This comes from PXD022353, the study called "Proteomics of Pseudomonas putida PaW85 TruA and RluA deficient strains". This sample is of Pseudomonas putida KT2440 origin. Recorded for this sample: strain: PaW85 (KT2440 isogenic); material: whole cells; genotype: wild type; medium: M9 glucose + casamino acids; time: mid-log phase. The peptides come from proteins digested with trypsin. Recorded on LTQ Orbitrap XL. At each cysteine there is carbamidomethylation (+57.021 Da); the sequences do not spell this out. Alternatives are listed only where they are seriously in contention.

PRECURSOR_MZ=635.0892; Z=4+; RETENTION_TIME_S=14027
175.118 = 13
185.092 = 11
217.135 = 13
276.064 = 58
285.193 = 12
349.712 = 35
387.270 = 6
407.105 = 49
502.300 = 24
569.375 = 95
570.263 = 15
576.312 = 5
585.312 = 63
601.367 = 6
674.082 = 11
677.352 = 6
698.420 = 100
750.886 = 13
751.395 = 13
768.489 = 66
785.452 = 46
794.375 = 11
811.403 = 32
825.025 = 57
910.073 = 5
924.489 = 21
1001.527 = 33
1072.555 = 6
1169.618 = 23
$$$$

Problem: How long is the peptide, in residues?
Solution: Residue count: 24.

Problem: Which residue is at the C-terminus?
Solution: Arginine (R).

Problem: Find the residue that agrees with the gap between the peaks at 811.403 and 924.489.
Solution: The spacing of 113.086 matches leucine or isoleucine (L/I), whose residue mass is 113.084.

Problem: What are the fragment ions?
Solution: 175.118 [y1]; 387.270 [y3]; 502.300 [y4]; 601.367 [y5]; 698.420 [y6]; 349.712 [y6 2+]; 785.452 [y7]; 1001.527 [y9]; 1072.555 [y10]; 1169.618 [y11]; 585.312 [y11 2+]; 677.352 [y13 2+]; 750.886 [y14 2+]; 570.263 [b6]; 811.403 [b8]; 924.489 [b9]; 576.312 [y11-H2O 2+]; 794.375 [b8-NH3]; 185.092 [internal PS]; 751.395 [y14 2+ isotope]

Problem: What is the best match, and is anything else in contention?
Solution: {"NAGQQALQLLFPSPASESPVDLVR": "99%"}

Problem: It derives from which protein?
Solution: Aldolase/synthase (PP_1791, Q88LY5), residues 87 to 110.

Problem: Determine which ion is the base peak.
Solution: mz=698.420; ion=y6; description=the last 6 residues (PVDLVR), charge 1+

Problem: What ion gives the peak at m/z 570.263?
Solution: Peak m/z 570.263 -> b6: the first 6 residues (NAGQQA), charge 1+.

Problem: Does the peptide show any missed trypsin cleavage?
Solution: Missed cleavages: none.